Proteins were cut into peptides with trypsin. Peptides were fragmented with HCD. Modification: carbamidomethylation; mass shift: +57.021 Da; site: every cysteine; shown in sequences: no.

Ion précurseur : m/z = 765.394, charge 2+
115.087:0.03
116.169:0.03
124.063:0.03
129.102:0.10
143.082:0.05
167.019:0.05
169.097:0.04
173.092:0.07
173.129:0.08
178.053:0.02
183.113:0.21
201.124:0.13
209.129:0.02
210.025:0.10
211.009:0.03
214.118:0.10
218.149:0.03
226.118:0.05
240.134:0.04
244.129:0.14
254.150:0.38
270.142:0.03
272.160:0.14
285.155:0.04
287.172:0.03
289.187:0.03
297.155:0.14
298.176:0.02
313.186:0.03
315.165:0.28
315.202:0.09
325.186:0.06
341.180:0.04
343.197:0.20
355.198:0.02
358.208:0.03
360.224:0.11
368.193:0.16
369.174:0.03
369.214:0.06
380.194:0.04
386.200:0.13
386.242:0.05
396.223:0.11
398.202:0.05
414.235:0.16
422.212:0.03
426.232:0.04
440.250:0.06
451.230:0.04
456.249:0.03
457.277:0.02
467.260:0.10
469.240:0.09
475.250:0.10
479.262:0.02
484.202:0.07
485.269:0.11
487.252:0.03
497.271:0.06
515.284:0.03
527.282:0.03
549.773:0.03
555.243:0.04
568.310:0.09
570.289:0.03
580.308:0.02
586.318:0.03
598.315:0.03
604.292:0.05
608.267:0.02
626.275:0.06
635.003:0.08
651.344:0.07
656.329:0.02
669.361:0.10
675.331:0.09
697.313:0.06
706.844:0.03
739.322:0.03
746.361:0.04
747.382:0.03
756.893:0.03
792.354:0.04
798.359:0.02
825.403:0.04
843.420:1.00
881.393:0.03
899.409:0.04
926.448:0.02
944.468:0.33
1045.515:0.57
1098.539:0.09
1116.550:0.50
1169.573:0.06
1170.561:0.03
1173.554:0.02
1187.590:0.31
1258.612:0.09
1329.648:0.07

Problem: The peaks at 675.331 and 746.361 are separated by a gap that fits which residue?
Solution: Peak-to-peak difference 71.030; matches alanine (A), residue mass 71.037.

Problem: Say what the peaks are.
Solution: 115.087 is int AA-CO, 129.102 is y1-H2O, 143.082 is int AA, 169.097 is int PA, 173.092 is int TA, 173.129 is a2, 183.113 is b2-H2O, 201.124 is b2, 214.118 is int AAA, 218.149 is y2, 226.118 is int TAA-H2O, 240.134 is int PAA, 244.129 is int TAA, 254.150 is b3-H2O, 270.142 is int TPA, 272.160 is b3, 285.155 is int AAAA, 289.187 is y3, 315.165 is int TAAA, 315.202 is a4, 325.186 is b4-H2O, 341.180 is int TPAA, 343.197 is b4, 360.224 is y4, 369.174 is int PAAE, 386.242 is a5, 396.223 is b5-H2O, 414.235 is b5, 422.212 is y9 2+, 457.277 is a6, 467.260 is b6-H2O, 475.250 is y5, 484.202 is int PAAED, 485.269 is b6, 549.773 is y12-H2O 2+, 555.243 is int PAAEDA, 568.310 is b7-H2O, 586.318 is b7, 604.292 is y6, 656.329 is y15-H2O 2+, 669.361 is b8-H2O, 675.331 is y7, 746.361 is y8, 825.403 is y9-H2O, 843.420 is y9, 926.448 is y10-H2O, 944.468 is y10, 1045.515 is y11, 1098.539 is y12-H2O, 1116.550 is y12, 1169.573 is y13-H2O, 1170.561 is b13, 1187.590 is y13, 1258.612 is y14

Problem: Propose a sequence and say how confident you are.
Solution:
1. VTAAAATTPAAEDAAAK | almost certain

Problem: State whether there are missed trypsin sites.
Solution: The peptide contains none.

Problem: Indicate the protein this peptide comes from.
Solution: Neuromodulin (GAP43, P17677), residues 174 to 190.

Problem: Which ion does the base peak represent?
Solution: m/z: 843.420 | Ion: y9 | Description: the last 9 residues (PAAEDAAAK), charge 1+

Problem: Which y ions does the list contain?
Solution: y2, y3, y4, y5, y6, y7, y8, y9, y10, y11, y12, y13 and y14.